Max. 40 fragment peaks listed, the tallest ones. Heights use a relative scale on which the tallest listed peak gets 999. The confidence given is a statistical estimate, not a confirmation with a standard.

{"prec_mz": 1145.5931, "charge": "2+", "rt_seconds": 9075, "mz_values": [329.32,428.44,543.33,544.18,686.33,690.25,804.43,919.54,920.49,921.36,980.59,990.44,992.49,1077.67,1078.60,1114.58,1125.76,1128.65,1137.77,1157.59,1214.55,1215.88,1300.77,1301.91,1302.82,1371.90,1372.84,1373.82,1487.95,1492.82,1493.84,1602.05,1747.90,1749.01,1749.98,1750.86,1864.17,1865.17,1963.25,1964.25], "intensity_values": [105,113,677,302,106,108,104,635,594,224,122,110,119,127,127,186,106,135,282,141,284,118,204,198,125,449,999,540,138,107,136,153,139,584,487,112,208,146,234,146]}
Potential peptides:
* [TMT6plex]-VVDFNDASGPFLLYNYAR	99%
Modifications: a TMT 6/10/11-plex tag on the N-terminus
Precursor mass error: +3.7 ppm
Bonds covered: 8 of 17
Fragment annotation:
686.33	y_5
1300.77	y_11
1371.90	y_12
1747.90	y_15
329.32	b_1
428.44	b_2
543.33	b_3
804.43	b_5
919.54	b_6
990.44	b_7
1077.67	b_8
1214.55	b_10-NH3
544.18	b_3+i
1301.91	y_11+i

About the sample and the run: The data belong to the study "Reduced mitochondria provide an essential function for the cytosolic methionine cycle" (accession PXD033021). organism=Paratrimastix pyriformis. Conditions of this sample: material: cells; tmt channels: differential centrifugation subcellular fractions (LOPIT). Digest: trypsin. Mass spectrometer Orbitrap Fusion, fragmentation CID. Fragment tolerance: 0.5 m/z.